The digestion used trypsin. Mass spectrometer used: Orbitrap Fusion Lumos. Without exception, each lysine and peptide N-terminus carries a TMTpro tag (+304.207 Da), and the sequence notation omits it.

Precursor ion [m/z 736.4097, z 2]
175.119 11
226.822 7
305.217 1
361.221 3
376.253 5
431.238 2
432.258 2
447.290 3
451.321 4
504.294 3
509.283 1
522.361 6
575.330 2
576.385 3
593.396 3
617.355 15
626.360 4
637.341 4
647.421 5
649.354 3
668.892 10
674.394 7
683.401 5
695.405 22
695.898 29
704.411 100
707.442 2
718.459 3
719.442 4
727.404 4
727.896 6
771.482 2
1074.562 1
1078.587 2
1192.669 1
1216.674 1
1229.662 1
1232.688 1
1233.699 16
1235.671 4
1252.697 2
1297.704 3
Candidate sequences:
#1 M(+15.99)NIRPLHDR, 0.90
Mods: oxidation on M1
Theoretical neutral mass: 1470.8050 Da
Intensity explained: 48%
Backbone bonds with an ion: 2 of 8
Observed mass: 1470.805 Da
Order taken from the database: M1-R4, P5-D8
Fragment annotation:
175.12	y1
637.34	y5
1297.70	b8
649.35	b8²⁺
771.48	b4-CH4SO
1233.70	b8-CH4SO
704.41	prec-CH4SO²⁺
727.40	prec-H2O²⁺
727.90	prec-NH3²⁺